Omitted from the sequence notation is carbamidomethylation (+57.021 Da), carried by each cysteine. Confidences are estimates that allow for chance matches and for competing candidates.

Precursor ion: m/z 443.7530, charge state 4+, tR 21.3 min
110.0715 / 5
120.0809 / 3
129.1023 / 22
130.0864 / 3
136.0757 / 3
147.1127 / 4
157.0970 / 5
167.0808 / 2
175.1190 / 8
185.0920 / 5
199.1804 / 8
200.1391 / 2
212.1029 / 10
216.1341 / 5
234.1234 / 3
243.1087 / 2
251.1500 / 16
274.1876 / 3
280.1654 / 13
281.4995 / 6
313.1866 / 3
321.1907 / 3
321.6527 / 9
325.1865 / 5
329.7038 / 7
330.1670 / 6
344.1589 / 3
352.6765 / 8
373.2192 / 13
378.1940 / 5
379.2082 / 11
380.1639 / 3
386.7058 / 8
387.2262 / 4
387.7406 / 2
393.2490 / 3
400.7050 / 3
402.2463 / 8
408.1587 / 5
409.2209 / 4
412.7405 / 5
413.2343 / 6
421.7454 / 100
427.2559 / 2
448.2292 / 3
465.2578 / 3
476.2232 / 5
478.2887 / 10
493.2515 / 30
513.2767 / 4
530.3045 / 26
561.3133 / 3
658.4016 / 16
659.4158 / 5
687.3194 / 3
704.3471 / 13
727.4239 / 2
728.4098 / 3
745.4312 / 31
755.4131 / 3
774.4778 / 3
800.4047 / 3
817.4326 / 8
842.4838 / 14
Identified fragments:
- immonium H, 110.0715
- internal-PS-CO, 157.0970
- internal-PS-H2O, 167.0808
- y_1, 175.1190
- internal-PS, 185.0920
- internal-NP, 212.1029
- internal-SK, 216.1341
- internal-QN, 243.1087
- b_2, 251.1500
- y_2, 274.1876
- y_7+++, 281.4995
- internal-PSK, 313.1866
- y_5-NH3++, 321.1907
- internal-PNL, 325.1865
- y_5++, 329.7038
- b_6++, 352.6765
- y_6++, 373.2192
- b_3, 379.2082
- b_7-NH3++, 400.7050
- y_3, 402.2463
- b_7++, 409.2209
- y_7-H2O++, 412.7405
- y_7-NH3++, 413.2343
- y_7++, 421.7454
- y_11+++, 427.2559
- a_4, 465.2578
- b_4-NH3, 476.2232
- y_8++, 478.2887
- b_4, 493.2515
- y_4-NH3, 513.2767
- y_4, 530.3045
- y_5, 658.4016
- b_6-NH3, 687.3194
- b_6, 704.3471
- y_6-H2O, 727.4239
- y_6-NH3, 728.4098
- y_6, 745.4312
- b_7-NH3, 800.4047
- b_7, 817.4326
- y_7, 842.4838
Peptide matches:
1) LHQNPNLLPSKQQVR | 99%
Monoisotopic mass: 1770.9853 Da | Explained intensity: 77% | Order not fixed by the main ion series: L1-H2, P5-N6

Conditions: The sample: run type: standard. Fragmentation mode: HCD. Material: synthetic peptides.